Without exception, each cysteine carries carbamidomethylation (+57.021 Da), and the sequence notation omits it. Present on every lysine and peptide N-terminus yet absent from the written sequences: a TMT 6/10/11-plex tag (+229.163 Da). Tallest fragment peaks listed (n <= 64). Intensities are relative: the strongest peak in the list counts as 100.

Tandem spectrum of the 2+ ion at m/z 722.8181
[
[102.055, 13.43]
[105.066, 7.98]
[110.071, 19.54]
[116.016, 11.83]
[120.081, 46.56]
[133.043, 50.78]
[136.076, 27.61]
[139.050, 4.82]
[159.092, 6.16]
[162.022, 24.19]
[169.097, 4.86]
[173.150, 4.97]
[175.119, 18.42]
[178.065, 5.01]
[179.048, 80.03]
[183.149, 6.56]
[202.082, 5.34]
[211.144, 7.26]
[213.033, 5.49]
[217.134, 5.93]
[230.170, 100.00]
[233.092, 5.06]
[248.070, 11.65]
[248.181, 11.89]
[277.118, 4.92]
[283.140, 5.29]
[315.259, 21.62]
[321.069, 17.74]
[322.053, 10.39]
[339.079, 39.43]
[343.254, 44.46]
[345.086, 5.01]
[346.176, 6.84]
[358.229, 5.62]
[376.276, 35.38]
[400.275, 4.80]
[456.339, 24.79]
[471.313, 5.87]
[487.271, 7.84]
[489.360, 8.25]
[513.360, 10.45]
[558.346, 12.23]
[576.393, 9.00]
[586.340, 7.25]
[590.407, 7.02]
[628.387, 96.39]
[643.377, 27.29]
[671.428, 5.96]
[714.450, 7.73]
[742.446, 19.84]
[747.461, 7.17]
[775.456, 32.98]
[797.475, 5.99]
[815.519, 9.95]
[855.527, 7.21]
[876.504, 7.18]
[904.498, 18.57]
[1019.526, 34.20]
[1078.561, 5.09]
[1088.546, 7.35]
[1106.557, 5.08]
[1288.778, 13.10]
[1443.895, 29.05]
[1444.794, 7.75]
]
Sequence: ILGDFEDSCC
Certainty: very high
Modified residues: only the fixed ones | Chemical formula: C57[13C]4H94N13[15N]O22S2 | Monoisotopic mass: 1443.6213 Da | Precursor mass error: +0.2 ppm | Matched intensity: 60% | Cleavages seen: 9 of 9 | Species: Homo sapiens | Residues the ladder does not order: none
Peak labels:
[
[102.055, 13.43] = imm E
[105.066, 7.98] = unknown
[110.071, 19.54] = unknown
[116.016, 11.83] = unknown
[120.081, 46.56] = imm F
[133.043, 50.78] = imm C(cam)
[136.076, 27.61] = unknown
[139.050, 4.82] = unknown
[159.092, 6.16] = unknown
[162.022, 24.19] = unknown
[169.097, 4.86] = unknown
[173.150, 4.97] = unknown
[175.119, 18.42] = unknown
[178.065, 5.01] = unknown
[179.048, 80.03] = y1
[183.149, 6.56] = unknown
[202.082, 5.34] = unknown
[211.144, 7.26] = unknown
[213.033, 5.49] = unknown
[217.134, 5.93] = unknown
[230.170, 100.00] = tag ion
[233.092, 5.06] = unknown
[248.070, 11.65] = int(SC)
[248.181, 11.89] = unknown
[277.118, 4.92] = int(FE)
[283.140, 5.29] = unknown
[315.259, 21.62] = a1
[321.069, 17.74] = y2-H2O
[322.053, 10.39] = unknown
[339.079, 39.43] = y2
[343.254, 44.46] = b1
[345.086, 5.01] = unknown
[346.176, 6.84] = unknown
[358.229, 5.62] = unknown
[376.276, 35.38] = unknown
[400.275, 4.80] = unknown
[456.339, 24.79] = b2
[471.313, 5.87] = unknown
[487.271, 7.84] = unknown
[489.360, 8.25] = unknown
[513.360, 10.45] = b3
[558.346, 12.23] = unknown
[576.393, 9.00] = unknown
[586.340, 7.25] = unknown
[590.407, 7.02] = unknown
[628.387, 96.39] = b4
[643.377, 27.29] = unknown
[671.428, 5.96] = unknown
[714.450, 7.73] = unknown
[742.446, 19.84] = unknown
[747.461, 7.17] = a5
[775.456, 32.98] = b5
[797.475, 5.99] = unknown
[815.519, 9.95] = unknown
[855.527, 7.21] = unknown
[876.504, 7.18] = a6
[904.498, 18.57] = b6
[1019.526, 34.20] = b7
[1078.561, 5.09] = a8
[1088.546, 7.35] = b8-H2O
[1106.557, 5.08] = b8
[1288.778, 13.10] = unknown
[1443.895, 29.05] = unknown
[1444.794, 7.75] = unknown
]

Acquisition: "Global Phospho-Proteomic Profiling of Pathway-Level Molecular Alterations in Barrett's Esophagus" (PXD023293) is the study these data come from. The specimen is from Homo sapiens. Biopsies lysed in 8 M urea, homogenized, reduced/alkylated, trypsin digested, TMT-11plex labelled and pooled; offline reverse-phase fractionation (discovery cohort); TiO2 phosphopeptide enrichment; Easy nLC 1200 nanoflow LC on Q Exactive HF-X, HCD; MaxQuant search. The sample: material: esophageal biopsy; multiplexed: Barrett's esophagus, paired adjacent normal and non-Barrett's control biopsies. Protease: trypsin. The instrument in this experiment was Q Exactive HF-X. The software merged each recognised isotope cluster into one peak at charge 1.